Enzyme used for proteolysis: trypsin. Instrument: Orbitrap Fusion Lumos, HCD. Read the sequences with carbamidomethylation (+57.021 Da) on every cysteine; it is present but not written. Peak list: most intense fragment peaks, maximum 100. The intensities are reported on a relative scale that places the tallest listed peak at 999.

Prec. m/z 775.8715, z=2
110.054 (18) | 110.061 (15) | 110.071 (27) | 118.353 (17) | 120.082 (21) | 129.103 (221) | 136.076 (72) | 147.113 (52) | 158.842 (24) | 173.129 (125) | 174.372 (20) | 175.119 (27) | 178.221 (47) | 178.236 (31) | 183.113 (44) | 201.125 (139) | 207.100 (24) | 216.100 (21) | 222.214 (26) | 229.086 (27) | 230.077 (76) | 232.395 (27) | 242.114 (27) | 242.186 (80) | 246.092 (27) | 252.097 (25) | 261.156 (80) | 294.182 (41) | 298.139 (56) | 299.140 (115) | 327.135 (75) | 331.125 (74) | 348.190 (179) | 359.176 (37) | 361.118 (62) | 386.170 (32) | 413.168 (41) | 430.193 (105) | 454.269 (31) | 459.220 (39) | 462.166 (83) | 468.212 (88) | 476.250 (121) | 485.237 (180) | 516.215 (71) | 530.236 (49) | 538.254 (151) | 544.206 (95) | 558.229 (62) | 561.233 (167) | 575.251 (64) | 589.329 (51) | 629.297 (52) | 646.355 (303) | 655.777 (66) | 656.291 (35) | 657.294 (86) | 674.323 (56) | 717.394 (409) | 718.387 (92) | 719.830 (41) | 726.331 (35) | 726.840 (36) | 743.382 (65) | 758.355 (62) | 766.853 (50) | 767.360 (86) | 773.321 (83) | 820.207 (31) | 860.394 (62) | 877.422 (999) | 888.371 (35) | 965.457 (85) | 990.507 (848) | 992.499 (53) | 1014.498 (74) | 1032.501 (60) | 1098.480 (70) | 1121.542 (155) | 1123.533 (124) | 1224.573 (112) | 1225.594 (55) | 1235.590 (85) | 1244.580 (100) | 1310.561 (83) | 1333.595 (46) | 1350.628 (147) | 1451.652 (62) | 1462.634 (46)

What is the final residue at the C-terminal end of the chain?
K = lysine.

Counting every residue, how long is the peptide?
It contains 15 residues.

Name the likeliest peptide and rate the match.
VTDNMLCAGLQSGGK (99%)

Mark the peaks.
  129.10 y1-H2O
  147.11 y1
  173.13 a2
  183.11 b2-H2O
  201.13 b2
  216.10 QS internal
  230.08 DN internal
  246.09 NM internal
  261.16 y3
  298.14 b3-H2O
  331.13 TDN internal
  348.19 y4
  359.18 NML internal
  361.12 DNM internal
  413.17 b4-NH3
  430.19 b4
  459.22 y5-NH3
  462.17 TDNM internal
  476.25 y5
  544.21 b5-NH3
  561.23 b5
  589.33 y6
  646.36 y7
  657.29 b6-NH3
  674.32 b6
  717.39 y8
  726.33 y14^2
  766.85 precursor-H2O^2
  767.36 precursor-NH3^2
  860.39 y9-NH3
  877.42 y9
  888.37 b8-NH3
  990.51 y10
  1121.54 y11
  1235.59 y12
  1333.60 y13-NH3
  1350.63 y13
  1451.65 y14

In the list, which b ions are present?
b2, b4, b5 and b6.